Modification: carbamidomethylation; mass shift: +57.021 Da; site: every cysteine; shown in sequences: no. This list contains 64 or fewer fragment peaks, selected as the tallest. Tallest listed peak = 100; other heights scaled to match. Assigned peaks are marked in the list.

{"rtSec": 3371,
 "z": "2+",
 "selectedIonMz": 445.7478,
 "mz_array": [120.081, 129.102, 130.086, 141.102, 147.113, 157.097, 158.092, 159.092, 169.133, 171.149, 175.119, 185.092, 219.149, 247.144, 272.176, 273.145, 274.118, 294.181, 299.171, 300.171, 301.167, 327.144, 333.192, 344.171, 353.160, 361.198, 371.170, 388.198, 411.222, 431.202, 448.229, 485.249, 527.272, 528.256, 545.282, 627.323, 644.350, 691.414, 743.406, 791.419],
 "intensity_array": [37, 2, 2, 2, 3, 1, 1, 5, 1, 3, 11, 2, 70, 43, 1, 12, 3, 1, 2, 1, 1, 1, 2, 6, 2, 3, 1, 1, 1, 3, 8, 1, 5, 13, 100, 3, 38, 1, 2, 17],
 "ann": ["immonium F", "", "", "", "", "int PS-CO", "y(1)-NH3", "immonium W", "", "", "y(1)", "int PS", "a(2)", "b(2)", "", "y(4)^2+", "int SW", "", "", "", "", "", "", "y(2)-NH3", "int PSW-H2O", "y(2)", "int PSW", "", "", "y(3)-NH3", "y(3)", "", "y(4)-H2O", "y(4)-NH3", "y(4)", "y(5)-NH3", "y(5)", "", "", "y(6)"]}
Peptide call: VFVPSWR
Chance of being right: 99%
PTMs: none | Calculated monoisotopic mass: 889.4810 Da | Precursor error: +0.0 ppm | Order taken from the database: none

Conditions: The sample was taken from Homo sapiens. Experimental condition: clinical group: histologically normal; time: adult; material: B cells; extract: basic reversed-phase peptide fractionation; method: basic reversed-phase fractionation, LTQ Orbitrap Elite; fraction: 05. Fragmentation type: HCD.